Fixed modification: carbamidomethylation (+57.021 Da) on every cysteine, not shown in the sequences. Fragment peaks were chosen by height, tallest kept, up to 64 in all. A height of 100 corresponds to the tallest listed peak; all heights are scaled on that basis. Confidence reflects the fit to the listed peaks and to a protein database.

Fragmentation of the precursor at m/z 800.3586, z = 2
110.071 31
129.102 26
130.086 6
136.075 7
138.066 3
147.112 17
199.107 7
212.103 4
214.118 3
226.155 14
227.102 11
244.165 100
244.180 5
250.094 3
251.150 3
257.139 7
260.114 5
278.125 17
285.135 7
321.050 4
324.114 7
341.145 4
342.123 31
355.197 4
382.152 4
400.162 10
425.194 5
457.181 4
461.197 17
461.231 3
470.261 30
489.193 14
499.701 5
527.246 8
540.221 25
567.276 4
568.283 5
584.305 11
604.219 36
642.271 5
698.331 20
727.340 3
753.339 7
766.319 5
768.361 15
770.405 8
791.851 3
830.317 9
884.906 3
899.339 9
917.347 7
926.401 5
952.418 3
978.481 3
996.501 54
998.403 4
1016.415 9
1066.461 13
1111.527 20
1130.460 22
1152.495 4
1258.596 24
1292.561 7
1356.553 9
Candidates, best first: {"M[Oxidation]GHFDPESVNPEPK": 0.95}
Molecular formula: C69H102N18O24S
Mass error: -0.5 ppm
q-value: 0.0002
Observed mass: 1598.703 Da
Order taken from the database: M1-G2, P6-E7, P11-E12
Annotation:
mz,ion
110.071,imm. H
129.102,y1-H2O
130.086,y1-NH3
147.112,y1
199.107,internal-PE-CO
212.103,internal-NP
214.118,internal-VN
226.155,y2-H2O
227.102,internal-PE
244.165,y2
257.139,internal-HF-CO
278.125,b3-CH4SO
285.135,internal-HF
324.114,b3-H2O
341.145,internal-NPE
342.123,b3
355.197,y3-H2O
400.162,internal-HFD
425.194,b4-CH4SO
457.181,internal-GHFD
461.197,a4
470.261,y4
489.193,b4
499.701,b9-H2O^2+
527.246,internal-PESVN
540.221,b5-CH4SO
567.276,y5-NH3
584.305,y5
604.219,b5
698.331,y12^2+
766.319,b7-CH4SO
768.361,p-CH4SO^2+
770.405,y7
791.851,p-NH3^2+
830.317,b7
899.339,b8-H2O
917.347,b8
952.418,b9-CH4SO
978.481,y9-H2O
996.501,y9
998.403,b9-H2O
1016.415,b9
1066.461,b10-CH4SO
1111.527,y10
1130.460,b10
1258.596,y11
1292.561,b12-CH4SO
1356.553,b12

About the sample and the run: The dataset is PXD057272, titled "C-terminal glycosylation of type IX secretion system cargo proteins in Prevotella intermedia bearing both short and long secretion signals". The analysed material came from Prevotella intermedia ATCC 25611 = DSM 20706. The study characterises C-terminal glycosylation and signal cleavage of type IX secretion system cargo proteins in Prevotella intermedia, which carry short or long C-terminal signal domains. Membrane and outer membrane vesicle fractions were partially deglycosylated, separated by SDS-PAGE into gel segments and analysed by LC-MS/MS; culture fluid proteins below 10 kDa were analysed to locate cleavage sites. Conditions of this sample: strain: ATCC 25611; medium: brain-heart infusion and tryptic soy broth with hemin, vitamin K and cysteine; time: 24 h growth. Protease for the digest: trypsin. The instrument used was Orbitrap Fusion Lumos.